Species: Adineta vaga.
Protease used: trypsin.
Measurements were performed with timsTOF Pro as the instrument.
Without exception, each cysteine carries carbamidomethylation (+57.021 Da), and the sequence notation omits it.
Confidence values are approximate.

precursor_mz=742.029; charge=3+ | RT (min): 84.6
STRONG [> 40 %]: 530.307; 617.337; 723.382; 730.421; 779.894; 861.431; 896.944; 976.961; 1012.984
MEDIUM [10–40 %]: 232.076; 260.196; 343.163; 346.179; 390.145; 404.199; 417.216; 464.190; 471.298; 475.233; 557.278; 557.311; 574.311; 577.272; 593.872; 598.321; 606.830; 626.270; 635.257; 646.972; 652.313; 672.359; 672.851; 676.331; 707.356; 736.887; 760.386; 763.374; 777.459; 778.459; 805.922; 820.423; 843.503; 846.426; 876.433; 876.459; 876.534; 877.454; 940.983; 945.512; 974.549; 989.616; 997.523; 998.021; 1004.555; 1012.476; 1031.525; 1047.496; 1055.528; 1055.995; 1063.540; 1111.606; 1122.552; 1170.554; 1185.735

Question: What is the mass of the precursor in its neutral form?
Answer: Applying (m/z − 1.00728) × 3 yields 2223.065 Da.

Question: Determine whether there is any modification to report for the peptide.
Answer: No modifications to list.

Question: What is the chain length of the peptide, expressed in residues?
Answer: Residues: 20.

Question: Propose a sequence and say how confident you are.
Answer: LSACAYSQMTHMLLSLANGR
ID confidence: very high, 99%

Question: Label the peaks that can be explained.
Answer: 896.944 [y(16)^2], 861.431 [y(15)^2], 617.337 [y(6)], 976.961 [y(17)^2], 779.894 [y(14)^2], 730.421 [y(7)], 530.307 [y(5)], 1012.984 [y(18)^2 M+1], 843.503 [y(8)], 974.549 [y(9)], 1012.476 [y(18)^2], 1055.995 [y(19)^2], 346.179 [y(3)], 390.145 [int. SACA], 1111.606 [y(10)], 598.321 [y(11)-17^2], 1047.496 [y(19)-17^2], 606.830 [y(11)^2], 672.359 [y(12)^2], 232.076 [int. AC], 417.216 [y(4)]

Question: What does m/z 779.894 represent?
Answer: m/z 779.894 is labelled y(14)^2, which refers to the last 14 residues (SQMTHMLLSLANGR), charge 2+.

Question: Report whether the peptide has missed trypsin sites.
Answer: None.